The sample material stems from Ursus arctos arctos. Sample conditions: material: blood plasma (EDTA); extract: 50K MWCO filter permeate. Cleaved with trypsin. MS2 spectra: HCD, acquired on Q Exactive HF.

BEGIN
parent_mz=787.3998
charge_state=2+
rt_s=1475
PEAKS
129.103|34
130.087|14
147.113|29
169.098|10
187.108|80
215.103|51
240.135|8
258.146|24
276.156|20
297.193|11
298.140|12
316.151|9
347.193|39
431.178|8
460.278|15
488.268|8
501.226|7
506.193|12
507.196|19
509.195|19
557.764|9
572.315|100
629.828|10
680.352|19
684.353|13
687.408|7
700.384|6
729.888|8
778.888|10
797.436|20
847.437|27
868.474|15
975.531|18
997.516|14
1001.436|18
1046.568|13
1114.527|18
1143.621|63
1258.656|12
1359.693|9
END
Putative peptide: DVTDPAKC[+57.0215]NLLAEK [99%]
Elemental formula: C66H112N18O24S
Calculated monoisotopic mass: 1572.7818 Da
Share of listed intensity explained: 86%
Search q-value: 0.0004
Stretches of unproven order: none
Labelled peaks: 147.113: y1 | 276.156: y2 | 347.193: y3 | 460.278: y4 | 687.408: y6 | 847.437: y7 | 975.531: y8 | 488.268: y8^2 | 1046.568: y9 | 1143.621: y10 | 572.315: y10^2 | 1258.656: y11 | 629.828: y11^2 | 1359.693: y12 | 680.352: y12^2 | 729.888: y13^2 | 215.103: b2 | 316.151: b3 | 431.178: b4 | 1001.436: b9 | 501.226: b9^2 | 1114.527: b10 | 557.764: b10^2 | 129.103: y1-H2O | 130.087: y1-NH3 | 258.146: y2-H2O | 298.140: b3-H2O | 187.108: a2 | 778.888: p-NH3^2 | 169.098: int(PA) | 297.193: int(PAK) | 684.353: int(PAKC[+57.0215]NL)